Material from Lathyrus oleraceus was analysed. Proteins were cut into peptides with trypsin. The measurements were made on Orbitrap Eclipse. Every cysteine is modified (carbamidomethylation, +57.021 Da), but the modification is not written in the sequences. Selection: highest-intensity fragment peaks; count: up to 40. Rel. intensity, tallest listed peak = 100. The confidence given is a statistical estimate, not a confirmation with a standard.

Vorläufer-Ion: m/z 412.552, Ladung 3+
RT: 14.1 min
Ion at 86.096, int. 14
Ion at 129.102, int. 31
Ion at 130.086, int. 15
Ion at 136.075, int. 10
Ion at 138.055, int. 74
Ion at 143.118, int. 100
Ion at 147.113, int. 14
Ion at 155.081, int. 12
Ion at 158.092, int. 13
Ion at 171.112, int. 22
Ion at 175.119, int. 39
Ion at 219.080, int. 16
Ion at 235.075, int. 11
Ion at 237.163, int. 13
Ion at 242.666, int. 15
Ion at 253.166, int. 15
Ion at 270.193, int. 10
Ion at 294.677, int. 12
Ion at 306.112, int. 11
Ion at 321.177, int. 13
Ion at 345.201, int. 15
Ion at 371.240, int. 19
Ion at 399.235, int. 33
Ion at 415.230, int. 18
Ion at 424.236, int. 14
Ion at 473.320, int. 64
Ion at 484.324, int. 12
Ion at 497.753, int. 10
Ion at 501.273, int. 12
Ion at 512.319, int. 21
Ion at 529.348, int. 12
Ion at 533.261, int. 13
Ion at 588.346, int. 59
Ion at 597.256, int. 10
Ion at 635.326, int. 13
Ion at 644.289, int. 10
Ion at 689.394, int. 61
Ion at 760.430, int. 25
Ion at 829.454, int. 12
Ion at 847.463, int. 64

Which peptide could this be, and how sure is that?
AVAM[Oxidation]SATDGLKR
Probability: 99%

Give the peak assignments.
143.118 a_2; 847.463 y_8; 473.320 y_4; 689.394 y_6; 588.346 y_5; 175.119 y_1; 760.430 y_7; 171.112 b_2; 415.230 y_8-H2O²⁺; 219.080 int(AM[Oxidation]); 345.201 y_6²⁺; 424.236 y_8²⁺; 86.096 immonium L/I; 158.092 y_1-NH3; 237.163 y_4²⁺; 294.677 y_5²⁺; 829.454 y_8-H2O; 306.112 int(AM[Oxidation]S); 235.075 int(M[Oxidation]S); 497.753 y_9²⁺
Probable second peptide in the scan: LRELQEM[Oxidation]SSK (3+, m/z 412.88): 147.113 y_1; 270.193 b_2; 321.177 y_3; 399.235 b_3; 512.319 b_4; 597.256 y_5